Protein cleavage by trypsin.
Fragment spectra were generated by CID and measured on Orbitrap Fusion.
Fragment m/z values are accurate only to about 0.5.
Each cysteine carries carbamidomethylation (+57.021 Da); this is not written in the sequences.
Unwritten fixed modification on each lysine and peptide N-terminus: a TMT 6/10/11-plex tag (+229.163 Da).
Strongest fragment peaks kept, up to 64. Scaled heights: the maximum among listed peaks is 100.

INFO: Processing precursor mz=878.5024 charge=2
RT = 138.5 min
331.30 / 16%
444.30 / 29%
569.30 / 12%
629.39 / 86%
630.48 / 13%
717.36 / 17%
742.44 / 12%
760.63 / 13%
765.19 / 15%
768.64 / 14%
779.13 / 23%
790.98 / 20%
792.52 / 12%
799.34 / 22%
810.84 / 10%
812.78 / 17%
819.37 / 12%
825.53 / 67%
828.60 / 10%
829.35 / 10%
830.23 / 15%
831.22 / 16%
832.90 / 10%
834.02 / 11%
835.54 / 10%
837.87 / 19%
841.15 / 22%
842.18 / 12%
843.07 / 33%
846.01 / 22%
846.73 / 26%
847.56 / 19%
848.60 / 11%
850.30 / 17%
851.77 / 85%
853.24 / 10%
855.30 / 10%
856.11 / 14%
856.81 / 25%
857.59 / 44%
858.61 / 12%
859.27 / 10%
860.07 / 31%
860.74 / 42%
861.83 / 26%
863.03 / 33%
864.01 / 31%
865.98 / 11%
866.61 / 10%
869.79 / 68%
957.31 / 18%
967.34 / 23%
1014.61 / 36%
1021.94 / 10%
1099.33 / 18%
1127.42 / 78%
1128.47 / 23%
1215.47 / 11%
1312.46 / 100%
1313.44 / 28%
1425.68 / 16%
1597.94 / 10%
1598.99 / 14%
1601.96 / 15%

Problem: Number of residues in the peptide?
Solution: It has 14 residues.

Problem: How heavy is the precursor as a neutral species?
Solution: 1754.990 Da. Working: subtract the proton mass 1.00728 from the m/z, then multiply by 2.

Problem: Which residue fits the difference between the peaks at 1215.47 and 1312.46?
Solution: Between the peaks lies a gap of 96.99, matching proline (P), for which the residue mass is 97.05.

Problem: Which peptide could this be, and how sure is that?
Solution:
1. TLPSNSQGIPPFLR (99%)

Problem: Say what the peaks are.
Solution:
  331.30 b(1)
  444.30 b(2)
  629.39 y(5)
  630.48 y(5) M+1
  742.44 y(6) or b(5)
  799.34 y(7)
  829.35 b(6)
  869.79 parent-H2O^2+
  957.31 b(7)
  1014.61 y(9)
  1127.42 b(9)
  1215.47 y(11)
  1312.46 y(12)
  1313.44 y(12) M+1
  1425.68 y(13)